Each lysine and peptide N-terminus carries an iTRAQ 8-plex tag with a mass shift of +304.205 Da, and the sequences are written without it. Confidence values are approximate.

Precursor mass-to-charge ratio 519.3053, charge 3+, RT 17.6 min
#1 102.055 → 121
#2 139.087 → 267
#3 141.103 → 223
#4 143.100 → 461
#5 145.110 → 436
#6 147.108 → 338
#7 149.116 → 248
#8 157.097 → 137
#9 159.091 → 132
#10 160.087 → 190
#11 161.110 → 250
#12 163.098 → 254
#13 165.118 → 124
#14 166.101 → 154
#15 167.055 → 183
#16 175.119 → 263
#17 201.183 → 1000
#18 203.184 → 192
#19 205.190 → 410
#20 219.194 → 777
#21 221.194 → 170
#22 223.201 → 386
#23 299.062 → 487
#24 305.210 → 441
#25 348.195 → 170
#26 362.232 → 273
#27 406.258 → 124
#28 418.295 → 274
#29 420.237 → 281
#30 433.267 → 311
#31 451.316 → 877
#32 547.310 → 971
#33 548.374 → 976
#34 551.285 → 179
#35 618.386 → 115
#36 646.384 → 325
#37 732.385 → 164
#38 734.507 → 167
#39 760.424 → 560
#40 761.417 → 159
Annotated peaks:
- y1 +K, 451.316
- y2 +P, 548.374
- b1 +G, 362.232
- b2 +A, 433.267
- b3 +N, 547.310
- b4 +V, 646.384
- b5 +N, 760.424
- a4, 618.386
- whole tag, 305.210
Proposed peptides:
1. GANVNFTPK 0.99
Elemental formula: C56[13C]14H114N18[15N]2O19; Calculated monoisotopic mass: 1554.8980 Da; Precursor error: -2.5 ppm; Matched intensity: 36%; Cleavages seen: 7 of 8; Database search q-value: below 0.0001; Stretches of unproven order: F6-T7

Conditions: The sample originates from Acanthochromis polyacanthus. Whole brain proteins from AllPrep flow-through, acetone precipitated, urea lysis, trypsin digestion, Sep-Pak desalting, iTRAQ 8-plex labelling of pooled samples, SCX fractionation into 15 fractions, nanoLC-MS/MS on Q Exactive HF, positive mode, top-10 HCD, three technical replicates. Sample details: material: whole brain; time: juvenile, 5 weeks old; extract: protein, tryptic peptides, SCX fractionated; mixed channels: control and elevated CO2 (short-term, long-term, inter-generational) for sensitive and tolerant parental phenotypes. Enzymatic digestion was performed using trypsin. MS/MS acquired on Q Exactive HF.